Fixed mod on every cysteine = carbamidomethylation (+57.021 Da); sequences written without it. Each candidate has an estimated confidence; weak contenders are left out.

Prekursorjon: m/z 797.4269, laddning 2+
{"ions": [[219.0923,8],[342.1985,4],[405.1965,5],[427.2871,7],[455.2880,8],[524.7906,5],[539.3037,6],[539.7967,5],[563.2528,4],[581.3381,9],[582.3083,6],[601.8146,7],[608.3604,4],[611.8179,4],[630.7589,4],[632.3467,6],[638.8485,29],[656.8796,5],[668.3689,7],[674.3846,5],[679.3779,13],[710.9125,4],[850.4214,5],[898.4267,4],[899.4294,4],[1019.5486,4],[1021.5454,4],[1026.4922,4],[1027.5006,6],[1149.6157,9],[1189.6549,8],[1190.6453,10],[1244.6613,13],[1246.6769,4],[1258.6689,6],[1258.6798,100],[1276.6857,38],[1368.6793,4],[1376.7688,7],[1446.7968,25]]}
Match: ILDLIQHDAGLSVAE - 99%
Modifications: none
Elemental formula: C70H116N18O24
From protein: Lrp-family transcriptional regulator (CCNA_03281, A0A0H3CCW8)
Residues the ladder does not order: I1-D3, H7-A9, G10-L11, V13-A14
Fragment assignments:
342.1985 → b3
405.1965 → y4
455.2880 → b4
638.8485 → b12++
679.3779 → b13-H2O++
898.4267 → y9
899.4294 → y9 iso1
1019.5486 → b9
1026.4922 → y10
1189.6549 → b11
1258.6798 → b12-H2O
1276.6857 → b12
1446.7968 → b14

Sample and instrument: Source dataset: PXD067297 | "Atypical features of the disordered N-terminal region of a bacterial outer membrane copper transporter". The sample was prepared from Caulobacter vibrioides NA1000. Peptides were generated by digestion with trypsin. Run on timsTOF Pro.